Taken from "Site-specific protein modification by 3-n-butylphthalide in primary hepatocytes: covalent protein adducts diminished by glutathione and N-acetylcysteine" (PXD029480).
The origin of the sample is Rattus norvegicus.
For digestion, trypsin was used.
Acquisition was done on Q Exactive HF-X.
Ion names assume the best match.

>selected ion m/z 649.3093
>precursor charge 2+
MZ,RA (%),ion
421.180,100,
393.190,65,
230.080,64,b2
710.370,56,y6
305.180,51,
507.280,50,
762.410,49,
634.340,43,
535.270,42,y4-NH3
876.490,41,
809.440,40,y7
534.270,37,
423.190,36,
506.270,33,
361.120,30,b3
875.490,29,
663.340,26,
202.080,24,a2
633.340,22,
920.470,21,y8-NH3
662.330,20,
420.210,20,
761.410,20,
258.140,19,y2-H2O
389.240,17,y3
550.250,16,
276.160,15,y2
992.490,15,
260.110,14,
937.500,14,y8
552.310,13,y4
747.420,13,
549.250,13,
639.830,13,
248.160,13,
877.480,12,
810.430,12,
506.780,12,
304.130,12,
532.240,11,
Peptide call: NDMQVGTYIEK
ID confidence: firm, 99%
Elemental formula: C55H88N14O20S
Calculated mass: 1296.6020 Da
Error: +1.6 ppm
Protein: NADH-ubiquinone oxidoreductase 75 kDa subunit, mitochondrial (Ndufs1, Q66HF1)
Observed mass: 1296.604 Da